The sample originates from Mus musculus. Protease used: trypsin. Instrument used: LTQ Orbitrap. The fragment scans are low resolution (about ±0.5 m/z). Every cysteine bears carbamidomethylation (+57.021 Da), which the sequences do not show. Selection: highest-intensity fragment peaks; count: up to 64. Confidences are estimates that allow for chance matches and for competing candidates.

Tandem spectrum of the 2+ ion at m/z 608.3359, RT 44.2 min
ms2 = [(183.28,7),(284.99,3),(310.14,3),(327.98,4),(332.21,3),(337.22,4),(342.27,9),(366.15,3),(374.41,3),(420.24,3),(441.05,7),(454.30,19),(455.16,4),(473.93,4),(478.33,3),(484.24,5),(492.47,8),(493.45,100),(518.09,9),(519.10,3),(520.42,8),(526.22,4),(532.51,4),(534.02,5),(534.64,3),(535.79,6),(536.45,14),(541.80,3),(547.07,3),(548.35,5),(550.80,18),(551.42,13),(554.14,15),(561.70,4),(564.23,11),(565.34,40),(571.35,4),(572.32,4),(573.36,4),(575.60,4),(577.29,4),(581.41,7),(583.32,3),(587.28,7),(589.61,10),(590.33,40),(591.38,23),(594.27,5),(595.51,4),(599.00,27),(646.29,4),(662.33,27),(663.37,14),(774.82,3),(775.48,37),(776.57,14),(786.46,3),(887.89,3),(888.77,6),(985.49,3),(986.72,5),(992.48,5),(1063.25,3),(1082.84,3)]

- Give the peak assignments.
  337.22	y3 +LAK(+6)
662.33	y6 +STH
775.48	y7 +I
985.49	y9 +PI
493.45	y9^2
550.80	y10^2 +D
327.98	b3 +DDP
441.05	b4 +I
554.14	b5 +I
992.48	b9
310.14	b3-18
526.22	a5
599.00	precursor-18^2
663.37	y6 M+1
776.57	y7 M+1

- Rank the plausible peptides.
  DDPIISTHLAK(+6) (very high, 99%)

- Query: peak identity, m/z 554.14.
  That's b5 at m/z 554.14, in other words the first 5 residues (DDPII), charge 1+.

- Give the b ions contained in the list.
  b3, b4, b5 and b9.

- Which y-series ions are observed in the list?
  y3, y6, y7, y9 and y10.